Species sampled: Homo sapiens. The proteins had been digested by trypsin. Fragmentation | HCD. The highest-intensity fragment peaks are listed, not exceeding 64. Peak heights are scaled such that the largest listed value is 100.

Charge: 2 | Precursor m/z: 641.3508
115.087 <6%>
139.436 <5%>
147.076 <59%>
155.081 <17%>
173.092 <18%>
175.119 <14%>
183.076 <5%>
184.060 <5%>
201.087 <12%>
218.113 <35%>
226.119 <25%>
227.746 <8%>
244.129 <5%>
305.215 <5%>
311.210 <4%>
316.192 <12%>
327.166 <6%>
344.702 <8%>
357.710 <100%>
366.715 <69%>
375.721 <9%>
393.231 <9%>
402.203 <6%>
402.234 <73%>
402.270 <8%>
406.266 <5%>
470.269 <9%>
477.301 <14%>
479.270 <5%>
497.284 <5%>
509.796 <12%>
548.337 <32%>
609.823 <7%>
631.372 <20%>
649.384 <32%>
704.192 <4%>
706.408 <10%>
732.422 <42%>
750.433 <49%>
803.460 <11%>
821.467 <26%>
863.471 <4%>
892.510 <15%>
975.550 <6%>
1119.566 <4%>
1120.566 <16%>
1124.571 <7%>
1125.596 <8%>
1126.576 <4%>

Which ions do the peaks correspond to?
ion	m/z
y1	147.076
y2	218.113
b1	406.266
b2	477.301
b3	548.337
b4	649.384
b5	750.433
b6	821.467
b7	892.510
y2-NH3	201.087
b4-H2O	631.372
b5-H2O	732.422
b6-H2O	803.460
b8-H2O	975.550
int(AT-H2O)	155.081
int(AT)	173.092
int(AAT-H2O)	226.119
int(AAT)	244.129
tag ion	305.215

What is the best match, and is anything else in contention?
1. [TMTpro]-TAATTAATAAQ - confident, 99%